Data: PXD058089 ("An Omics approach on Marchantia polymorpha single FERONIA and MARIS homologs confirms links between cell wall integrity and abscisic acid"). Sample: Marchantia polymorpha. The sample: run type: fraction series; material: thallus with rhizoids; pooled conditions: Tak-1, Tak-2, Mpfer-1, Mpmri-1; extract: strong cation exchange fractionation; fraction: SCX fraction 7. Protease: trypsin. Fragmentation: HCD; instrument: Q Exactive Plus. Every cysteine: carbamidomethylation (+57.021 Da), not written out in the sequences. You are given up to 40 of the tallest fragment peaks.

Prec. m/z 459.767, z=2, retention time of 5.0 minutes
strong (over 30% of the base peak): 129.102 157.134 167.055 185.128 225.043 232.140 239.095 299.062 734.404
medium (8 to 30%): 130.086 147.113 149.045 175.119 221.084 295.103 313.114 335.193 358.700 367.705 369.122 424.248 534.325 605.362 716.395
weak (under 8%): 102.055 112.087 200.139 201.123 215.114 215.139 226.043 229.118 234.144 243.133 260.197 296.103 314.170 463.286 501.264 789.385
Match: ALEAAKTSK
Probability: 0.99
Competing matches: none in contention
PTMs: none | Elemental formula: C39H71N11O14 | Share of listed intensity explained: 58% | Bond coverage: 8 of 8 | Neutral mass: 917.519 Da | Order not fixed by the main ion series: none
Fragment matches: {"102.055": "imm E", "129.102": "y1-H2O", "130.086": "y1-NH3", "147.113": "y1", "157.134": "a2", "185.128": "b2", "200.139": "internal-AK", "215.139": "internal-LE-CO", "234.144": "y2", "243.133": "internal-LE", "314.170": "b3", "335.193": "y3", "358.700": "y7-H2O++", "367.705": "y7++", "424.248": "y8++", "463.286": "y4", "534.325": "y5", "605.362": "y6", "716.395": "y7-H2O", "734.404": "y7"}